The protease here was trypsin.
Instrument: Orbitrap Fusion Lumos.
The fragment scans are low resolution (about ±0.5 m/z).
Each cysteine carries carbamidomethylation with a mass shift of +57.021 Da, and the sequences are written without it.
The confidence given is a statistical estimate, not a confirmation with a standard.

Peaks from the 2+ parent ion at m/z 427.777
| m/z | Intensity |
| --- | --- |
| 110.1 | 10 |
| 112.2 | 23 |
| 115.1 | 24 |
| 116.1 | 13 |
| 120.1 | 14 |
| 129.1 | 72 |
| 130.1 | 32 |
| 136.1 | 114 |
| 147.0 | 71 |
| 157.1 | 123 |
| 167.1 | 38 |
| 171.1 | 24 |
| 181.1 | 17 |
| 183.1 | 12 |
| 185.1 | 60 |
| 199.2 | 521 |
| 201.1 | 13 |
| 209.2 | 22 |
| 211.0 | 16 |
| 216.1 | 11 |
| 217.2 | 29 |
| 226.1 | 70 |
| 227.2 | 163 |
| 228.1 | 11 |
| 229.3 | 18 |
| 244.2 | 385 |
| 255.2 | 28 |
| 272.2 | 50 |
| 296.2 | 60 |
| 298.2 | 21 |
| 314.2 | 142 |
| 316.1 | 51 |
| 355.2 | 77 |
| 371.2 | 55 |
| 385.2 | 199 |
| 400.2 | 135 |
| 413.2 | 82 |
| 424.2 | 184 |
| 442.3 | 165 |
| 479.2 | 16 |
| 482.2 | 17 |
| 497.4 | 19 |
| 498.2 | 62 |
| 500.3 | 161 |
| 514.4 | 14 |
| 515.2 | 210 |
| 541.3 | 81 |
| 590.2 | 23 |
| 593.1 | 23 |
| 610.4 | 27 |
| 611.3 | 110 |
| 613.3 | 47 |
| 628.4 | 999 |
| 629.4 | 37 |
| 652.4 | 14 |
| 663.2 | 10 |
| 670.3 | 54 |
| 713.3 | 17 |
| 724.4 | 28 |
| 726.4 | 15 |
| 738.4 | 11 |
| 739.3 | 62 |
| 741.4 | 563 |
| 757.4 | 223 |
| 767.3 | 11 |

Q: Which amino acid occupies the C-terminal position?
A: Lysine [K].

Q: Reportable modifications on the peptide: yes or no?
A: No modification to report.

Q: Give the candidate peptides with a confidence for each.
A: ILLDRPK (confident)

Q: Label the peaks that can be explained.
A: y1 at 147.0 | y2 at 244.2 | y3 at 400.2 | y4 at 515.2 | y5 at 628.4 | y6 at 741.4 | y6^2+ at 371.2 | b2 at 227.2 | y1-H2O at 129.1 | y2-H2O at 226.1 | y4-NH3 at 498.2 | y5-H2O at 610.4 | y6-NH3 at 724.4 | b2-H2O at 209.2 | a2 at 199.2 | b5 or y5-NH3 at 611.3 | y5 isotope at 629.4

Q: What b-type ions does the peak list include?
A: b2.